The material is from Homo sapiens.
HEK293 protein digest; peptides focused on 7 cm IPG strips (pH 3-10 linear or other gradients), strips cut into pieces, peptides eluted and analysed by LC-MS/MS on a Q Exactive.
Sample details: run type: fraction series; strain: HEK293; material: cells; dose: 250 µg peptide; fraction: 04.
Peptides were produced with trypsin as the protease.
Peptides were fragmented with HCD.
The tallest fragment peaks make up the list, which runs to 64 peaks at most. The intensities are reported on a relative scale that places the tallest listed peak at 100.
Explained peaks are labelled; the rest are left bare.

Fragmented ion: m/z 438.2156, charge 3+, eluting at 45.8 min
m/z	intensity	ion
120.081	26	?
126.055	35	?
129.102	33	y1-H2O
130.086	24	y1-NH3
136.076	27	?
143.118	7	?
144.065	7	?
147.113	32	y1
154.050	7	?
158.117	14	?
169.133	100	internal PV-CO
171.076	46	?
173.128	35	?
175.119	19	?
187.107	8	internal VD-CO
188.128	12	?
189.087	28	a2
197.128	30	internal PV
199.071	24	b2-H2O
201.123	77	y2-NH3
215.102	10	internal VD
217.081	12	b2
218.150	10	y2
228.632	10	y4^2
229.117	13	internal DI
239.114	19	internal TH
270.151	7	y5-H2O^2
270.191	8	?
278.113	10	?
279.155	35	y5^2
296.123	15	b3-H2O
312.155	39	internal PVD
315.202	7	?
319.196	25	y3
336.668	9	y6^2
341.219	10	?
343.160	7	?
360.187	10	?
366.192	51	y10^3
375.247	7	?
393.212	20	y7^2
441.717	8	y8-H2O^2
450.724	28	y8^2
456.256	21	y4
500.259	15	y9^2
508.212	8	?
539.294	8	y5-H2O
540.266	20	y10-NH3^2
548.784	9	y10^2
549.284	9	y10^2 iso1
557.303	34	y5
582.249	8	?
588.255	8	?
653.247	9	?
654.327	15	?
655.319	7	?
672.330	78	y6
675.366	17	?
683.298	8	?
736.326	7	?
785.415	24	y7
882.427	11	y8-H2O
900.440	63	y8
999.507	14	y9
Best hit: Q[+0.9840]SPVDIDTHTAK
Assignment confidence: very strong
Modified residues: deamidation on Q1
Molecular formula: C55H89N15O22
Monoisotopic mass: 1311.6307 Da
Share of listed intensity explained: 72%
Bond coverage: 10 of 11
Order taken from the database: Q1-S2